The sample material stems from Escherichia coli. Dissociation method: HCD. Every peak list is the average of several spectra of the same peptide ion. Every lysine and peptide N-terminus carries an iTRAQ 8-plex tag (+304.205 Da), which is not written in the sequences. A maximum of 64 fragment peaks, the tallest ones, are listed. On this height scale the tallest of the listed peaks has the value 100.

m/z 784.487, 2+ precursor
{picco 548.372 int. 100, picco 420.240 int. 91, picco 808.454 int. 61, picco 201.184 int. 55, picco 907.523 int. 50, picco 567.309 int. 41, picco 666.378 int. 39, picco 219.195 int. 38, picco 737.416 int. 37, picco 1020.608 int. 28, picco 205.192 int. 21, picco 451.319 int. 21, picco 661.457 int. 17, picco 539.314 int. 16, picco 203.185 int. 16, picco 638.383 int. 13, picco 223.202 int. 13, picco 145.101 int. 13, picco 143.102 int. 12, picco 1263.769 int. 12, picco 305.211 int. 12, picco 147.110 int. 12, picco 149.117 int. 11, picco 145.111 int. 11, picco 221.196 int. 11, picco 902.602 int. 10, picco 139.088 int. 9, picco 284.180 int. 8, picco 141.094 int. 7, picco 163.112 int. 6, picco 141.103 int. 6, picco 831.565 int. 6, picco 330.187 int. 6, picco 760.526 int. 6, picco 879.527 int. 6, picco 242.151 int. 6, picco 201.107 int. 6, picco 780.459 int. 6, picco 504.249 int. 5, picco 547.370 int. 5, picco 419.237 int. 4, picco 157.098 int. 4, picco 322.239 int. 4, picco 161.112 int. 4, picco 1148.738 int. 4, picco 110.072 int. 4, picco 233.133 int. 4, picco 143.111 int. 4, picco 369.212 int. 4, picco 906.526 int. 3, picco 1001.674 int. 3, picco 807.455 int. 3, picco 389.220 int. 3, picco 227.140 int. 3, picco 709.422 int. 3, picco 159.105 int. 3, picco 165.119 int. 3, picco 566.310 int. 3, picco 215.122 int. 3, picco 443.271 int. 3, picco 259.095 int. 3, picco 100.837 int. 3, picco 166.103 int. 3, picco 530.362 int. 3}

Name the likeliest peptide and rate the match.
#1 DFVAAVLPK | near certain, 99%

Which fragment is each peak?
548.372 y2, 420.240 b1, 808.454 b5, 907.523 b6, 567.309 b2, 666.378 b3, 737.416 b4, 1020.608 b7, 451.319 y1, 661.457 y3, 539.314 a2, 638.383 a3, 305.211 cleaved tag, 902.602 y6, 831.565 y5, 760.526 y4, 879.527 a6, 242.151 internal-VAA, 780.459 a5, 1148.738 y8, 1001.674 y7, 389.220 internal-FVAA, 709.422 a4, 530.362 y2-H2O

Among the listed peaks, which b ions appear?
b1, b2, b3, b4, b5, b6 and b7.

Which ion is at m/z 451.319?
The peak at m/z 451.319 is y1: the last residue (K), charge 1+.